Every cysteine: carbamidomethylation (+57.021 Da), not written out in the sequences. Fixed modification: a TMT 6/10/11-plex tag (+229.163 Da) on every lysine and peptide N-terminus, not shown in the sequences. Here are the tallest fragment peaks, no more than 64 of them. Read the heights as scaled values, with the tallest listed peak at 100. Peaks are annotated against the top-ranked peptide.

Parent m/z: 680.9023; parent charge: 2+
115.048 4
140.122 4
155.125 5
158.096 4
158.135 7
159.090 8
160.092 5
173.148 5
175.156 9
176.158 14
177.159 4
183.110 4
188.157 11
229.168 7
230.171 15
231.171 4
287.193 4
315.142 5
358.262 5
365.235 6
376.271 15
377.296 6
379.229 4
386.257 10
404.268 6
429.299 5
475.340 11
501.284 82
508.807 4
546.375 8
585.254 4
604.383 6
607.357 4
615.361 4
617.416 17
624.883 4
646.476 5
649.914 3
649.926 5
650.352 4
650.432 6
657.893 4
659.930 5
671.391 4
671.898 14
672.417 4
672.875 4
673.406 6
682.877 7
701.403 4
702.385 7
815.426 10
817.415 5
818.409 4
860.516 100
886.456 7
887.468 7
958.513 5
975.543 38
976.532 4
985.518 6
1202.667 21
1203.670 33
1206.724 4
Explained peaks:
376.271  y1 +K
475.340  y2 +V
546.375  y3 +A
617.416  y4 +A
860.516  y6 +GW
975.543  y7 +N[Deamidated]
287.193  b1 +G
386.257  b2 +V
501.284  b3 +N[Deamidated]
815.426  b6 +GWA
886.456  b7 +A
985.518  b8 +V
958.513  y7-NH3
358.262  a2
671.898  prec-H2O++
315.142  int GWA
159.090  imm W
230.171  cleaved tag
What it could be:
  GVN[Deamidated]GWAAVK: firm, 99%
PTMs: deamidation on N3
Elemental formula: C57[13C]8H103N13[15N]2O16
Monoisotopic mass: 1359.7916 Da
Bonds covered: 7 of 8
Neutral mass: 1359.790 Da
Order taken from the database: G4-W5

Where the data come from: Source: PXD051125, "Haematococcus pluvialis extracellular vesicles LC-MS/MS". Sample conditions: organism: Haematococcus pluvialis; material: extracellular vesicles from culture medium; treatment: high light (350 µmol/m2/s) and sodium acetate (45 mM) stress; extract: exosome protein extraction kit, tryptic peptides; method: TMT labelling, HPLC fractionation, LC-MS/MS. For digestion, trypsin was used.